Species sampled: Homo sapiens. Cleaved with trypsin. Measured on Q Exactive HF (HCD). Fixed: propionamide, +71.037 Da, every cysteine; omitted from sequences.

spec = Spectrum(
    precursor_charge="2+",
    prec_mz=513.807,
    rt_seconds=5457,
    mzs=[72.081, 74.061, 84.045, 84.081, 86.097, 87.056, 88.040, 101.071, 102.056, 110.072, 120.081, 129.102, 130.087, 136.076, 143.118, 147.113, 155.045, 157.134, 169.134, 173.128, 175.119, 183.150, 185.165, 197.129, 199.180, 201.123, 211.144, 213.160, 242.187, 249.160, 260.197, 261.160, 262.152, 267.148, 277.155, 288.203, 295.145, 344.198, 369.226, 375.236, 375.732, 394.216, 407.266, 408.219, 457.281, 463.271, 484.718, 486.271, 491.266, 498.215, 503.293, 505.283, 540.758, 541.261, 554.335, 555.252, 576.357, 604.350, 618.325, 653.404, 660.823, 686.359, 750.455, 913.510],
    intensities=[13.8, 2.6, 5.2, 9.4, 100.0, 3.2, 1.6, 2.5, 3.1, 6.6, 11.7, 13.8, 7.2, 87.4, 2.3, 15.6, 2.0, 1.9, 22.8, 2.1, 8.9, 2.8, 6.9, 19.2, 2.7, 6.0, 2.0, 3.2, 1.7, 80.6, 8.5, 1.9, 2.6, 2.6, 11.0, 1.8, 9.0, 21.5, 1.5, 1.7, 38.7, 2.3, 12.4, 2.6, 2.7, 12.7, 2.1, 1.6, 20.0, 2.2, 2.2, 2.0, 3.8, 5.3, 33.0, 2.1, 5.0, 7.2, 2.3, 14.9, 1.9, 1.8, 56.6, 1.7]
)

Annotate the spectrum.
y1 +K (147.113) | y2 +L (260.197) | y3 +F (407.266) | y4 +F (554.335) | y5 +V (653.404) | y6 +P (750.455) | y6^2+ (375.732) | b2 +LY (277.155) | y1-18 (129.102) | y1-17 (130.087) | y2-18 (242.187) | a2 (249.160) | internal-PV-28 (169.134) | internal-PV (197.129) | internal-FL (261.160) | internal-FF-28 (267.148) | internal-FF (295.145) | internal-PVF (344.198) | internal-VFF (394.216) | internal-PVFF (491.266) | internal-PVFFL (604.350) | immonium V (72.081) | immonium K-17 (84.081) | immonium L/I (86.097) | immonium F (120.081) | immonium Y (136.076)

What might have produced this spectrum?
LYPVFFLK
Est. probability: 0.99

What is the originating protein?
PMS1 protein homolog 1 (PMS1, P54277), residues 291 to 298.

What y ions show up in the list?
y1, y2, y3, y4, y5 and y6.

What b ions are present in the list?
b2.

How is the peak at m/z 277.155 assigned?
The ion observed at m/z 277.155 is b2. It represents the first 2 residues (LY), charge 1+.